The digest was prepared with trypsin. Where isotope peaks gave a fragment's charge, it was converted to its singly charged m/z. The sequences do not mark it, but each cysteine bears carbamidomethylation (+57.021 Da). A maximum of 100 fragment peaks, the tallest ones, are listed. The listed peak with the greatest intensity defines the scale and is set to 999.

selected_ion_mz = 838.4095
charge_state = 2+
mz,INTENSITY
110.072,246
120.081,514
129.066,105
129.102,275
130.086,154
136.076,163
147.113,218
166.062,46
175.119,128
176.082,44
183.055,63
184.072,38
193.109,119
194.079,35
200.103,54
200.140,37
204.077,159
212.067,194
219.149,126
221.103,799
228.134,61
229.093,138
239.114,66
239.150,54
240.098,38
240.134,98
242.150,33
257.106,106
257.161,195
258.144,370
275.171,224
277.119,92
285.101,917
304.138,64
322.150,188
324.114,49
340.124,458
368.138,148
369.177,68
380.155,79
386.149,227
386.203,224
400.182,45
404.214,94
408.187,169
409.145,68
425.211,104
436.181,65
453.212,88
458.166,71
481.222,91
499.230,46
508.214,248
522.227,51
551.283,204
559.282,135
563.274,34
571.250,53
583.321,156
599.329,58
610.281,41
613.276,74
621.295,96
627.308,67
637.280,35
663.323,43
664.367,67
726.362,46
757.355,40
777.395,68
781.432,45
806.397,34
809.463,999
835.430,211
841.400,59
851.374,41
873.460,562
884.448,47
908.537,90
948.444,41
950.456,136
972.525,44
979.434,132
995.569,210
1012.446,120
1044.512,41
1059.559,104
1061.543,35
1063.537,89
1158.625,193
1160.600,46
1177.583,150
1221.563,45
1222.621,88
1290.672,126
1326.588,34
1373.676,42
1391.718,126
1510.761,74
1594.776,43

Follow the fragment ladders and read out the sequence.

The precursor ion at m/z 838.4095 carries charge 2+, so its neutral mass is 1674.804 Da.

With water plus a proton (19.018) as the starting point, the y ladder from the C-terminus reads:
y1 147.113: +128.095 = K
y2 275.171: +128.058 = Q
y3 404.214: +129.043 = E
y4 551.283: +147.069 = F
y5 664.367: +113.084 = L/I
y7 835.430: +171.063 = a gap that fits G + N (order open)
y8 950.456: +115.026 = D
y9 1063.537: +113.081 = L/I
y10 1177.583: +114.046 = N
y11 1290.672: +113.089 = L/I
y12 1391.718: +101.046 = T
Last y ion to MH+: 284.09 = a gap that fits H + M(+15.99) (order open)

The b series is read from the N-terminus and starts from a proton (1.007):
b2 285.101: +284.094 = a gap that fits H + M(+15.99) (order open)
b3 386.149: +101.048 = T
b4 499.230: +113.081 = L/I
b5 613.276: +114.046 = N
b6 726.362: +113.086 = L/I
b ion 1012.446: +286.084 = a stretch of undetermined residues

From these steps alone: [284.094 Da]TLNLD[171.063 Da]LFEQK. Leu and Ile weigh the same, so both are written L.

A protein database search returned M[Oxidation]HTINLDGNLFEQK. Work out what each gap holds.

M[Oxidation]H weighs 284.094, for the gap of 284.094.
GN weighs 171.064, for the gap of 171.063.
The peptide's calculated mass is 1674.804 Da.

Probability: 0.99
Peak identities:
* 110.072 = imm(H)
* 120.081 = imm(F)
* 129.102 = y1-H2O
* 130.086 = y1-NH3
* 147.113 = y1
* 221.103 = b2-CH4SO
* 257.106 = a2
* 257.161 = y2-H2O
* 258.144 = y2-NH3
* 275.171 = y2
* 285.101 = b2
* 322.150 = b3-CH4SO
* 368.138 = b3-H2O
* 386.149 = b3
* 386.203 = y3-H2O
* 400.182 = int(NLDG)
* 404.214 = y3
* 481.222 = b4-H2O
* 499.230 = b4
* 551.283 = y4
* 563.274 = b10 2+
* 613.276 = b5
* 664.367 = y5
* 726.362 = b6
* 835.430 = y7
* 950.456 = y8
* 1012.446 = b9
* 1061.543 = b10-CH4SO
* 1063.537 = y9
* 1177.583 = y10
* 1290.672 = y11
* 1391.718 = y12
* 1510.761 = y13-H2O